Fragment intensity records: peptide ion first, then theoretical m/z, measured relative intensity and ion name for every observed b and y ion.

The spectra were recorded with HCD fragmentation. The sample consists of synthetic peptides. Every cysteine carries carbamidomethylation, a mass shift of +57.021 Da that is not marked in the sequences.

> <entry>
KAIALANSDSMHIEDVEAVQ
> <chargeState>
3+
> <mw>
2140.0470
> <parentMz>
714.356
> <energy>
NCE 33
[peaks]
147.08[100] <y1>
200.14[3] <b2>
246.14[15] <y2>
313.22[7] <b3>
384.26[7] <b4>
497.34[7] <b5>
568.38[4] <b6>
620.31[13] <b12++>
676.85[7] <b13++>
741.37[8] <b14++>
798.89[34] <b15++>
848.42[14] <b16++>
884.48[2] <b9>
912.94[21] <b17++>
948.46[10] <b18++>
971.46[1] <y18++>
1102.56[3] <b11>
1239.61[2] <b12>
//

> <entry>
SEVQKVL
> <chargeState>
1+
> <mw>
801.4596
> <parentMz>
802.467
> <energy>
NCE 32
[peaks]
217.08[75] <b2>
316.15[52] <b3>
359.27[43] <y3>
444.21[39] <b4>
487.32[7] <y4>
572.30[16] <b5>
586.39[7] <y5>
671.37[100] <b6>
//

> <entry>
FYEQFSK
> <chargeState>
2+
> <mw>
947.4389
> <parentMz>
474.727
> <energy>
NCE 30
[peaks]
147.11[9] <y1>
234.14[21] <y2>
311.14[13] <b2>
381.21[32] <y3>
401.19[3] <y6++>
440.18[2] <b3>
509.27[18] <y4>
568.24[3] <b4>
638.31[100] <y5>
801.38[72] <y6>
//

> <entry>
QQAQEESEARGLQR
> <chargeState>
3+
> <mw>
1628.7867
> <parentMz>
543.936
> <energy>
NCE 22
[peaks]
257.12[12] <b2>
328.16[8] <b3>
350.71[8] <y6++>
415.24[4] <y7++>
458.75[27] <y8++>
523.27[58] <y9++>
587.79[100] <y10++>
651.82[46] <y11++>
687.34[85] <y12++>
//

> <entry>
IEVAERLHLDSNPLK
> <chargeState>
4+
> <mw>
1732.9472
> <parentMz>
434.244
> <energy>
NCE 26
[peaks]
147.11[25] <y1>
179.13[5] <y3++>
243.13[22] <b2>
260.20[3] <y2>
357.25[18] <y3>
392.88[2] <b10+++>
393.72[3] <y7++>
459.91[3] <b12+++>
462.25[3] <y8++>
464.92[10] <y12+++>
471.29[2] <y4>
474.77[10] <b8++>
497.95[100] <y13+++>
540.96[88] <y14+++>
558.32[15] <y5>
588.82[5] <b10++>
596.84[3] <y10++>
632.34[7] <b11++>
661.36[13] <y11++>
673.35[30] <y6>
689.36[25] <b12++>
696.88[87] <y12++>
698.38[7] <b6>
737.89[3] <b13++>
746.42[5] <y13++>
786.44[18] <y7>
//